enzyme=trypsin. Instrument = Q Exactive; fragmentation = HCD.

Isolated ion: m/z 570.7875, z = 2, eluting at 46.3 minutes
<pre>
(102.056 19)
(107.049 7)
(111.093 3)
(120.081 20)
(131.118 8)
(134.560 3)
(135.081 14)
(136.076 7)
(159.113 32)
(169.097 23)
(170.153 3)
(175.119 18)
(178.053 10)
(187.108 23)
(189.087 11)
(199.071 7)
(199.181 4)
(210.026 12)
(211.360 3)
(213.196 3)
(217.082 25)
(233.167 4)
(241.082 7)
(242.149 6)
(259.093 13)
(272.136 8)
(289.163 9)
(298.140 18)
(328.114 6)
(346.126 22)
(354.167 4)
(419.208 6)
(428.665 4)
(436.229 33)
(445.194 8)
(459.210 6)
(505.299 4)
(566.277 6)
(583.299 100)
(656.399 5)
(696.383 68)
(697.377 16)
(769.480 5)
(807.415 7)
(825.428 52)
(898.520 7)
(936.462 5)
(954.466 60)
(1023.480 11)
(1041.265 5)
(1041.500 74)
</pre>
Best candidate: VSEEIFFNR
Posterior probability: 99%
Could also be: none close
Molecular formula: C52H77N13O16 | Theoretical neutral mass: 1139.5611 Da | Mass error: -0.6 ppm | Share of listed intensity explained: 83% | Cleavages seen: 8 of 8 | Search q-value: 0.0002 | Measured neutral mass: 1139.560 Da
Assigned peaks:
<pre>
(102.056 19) <E immonium>
(107.049 7) <none>
(111.093 3) <none>
(120.081 20) <F immonium>
(131.118 8) <none>
(134.560 3) <none>
(135.081 14) <none>
(136.076 7) <none>
(159.113 32) <a2>
(169.097 23) <b2-H2O>
(170.153 3) <none>
(175.119 18) <y1>
(178.053 10) <none>
(187.108 23) <b2>
(189.087 11) <int(SE-CO)>
(199.071 7) <int(SE-H2O)>
(199.181 4) <none>
(210.026 12) <none>
(211.360 3) <none>
(213.196 3) <none>
(217.082 25) <int(SE)>
(233.167 4) <none>
(241.082 7) <int(EE-H2O)>
(242.149 6) <none>
(259.093 13) <int(EE)>
(272.136 8) <y2-NH3>
(289.163 9) <y2>
(298.140 18) <b3-H2O>
(328.114 6) <int(SEE-H2O)>
(346.126 22) <int(SEE)>
(354.167 4) <none>
(419.208 6) <y3-NH3>
(428.665 4) <none>
(436.229 33) <y3>
(445.194 8) <b4>
(459.210 6) <int(SEEI)>
(505.299 4) <none>
(566.277 6) <y4-NH3>
(583.299 100) <y4>
(656.399 5) <none>
(696.383 68) <y5>
(697.377 16) <none>
(769.480 5) <none>
(807.415 7) <y6-H2O>
(825.428 52) <y6>
(898.520 7) <none>
(936.462 5) <y7-H2O>
(954.466 60) <y7>
(1023.480 11) <y8-H2O>
(1041.265 5) <none>
(1041.500 74) <y8>
</pre>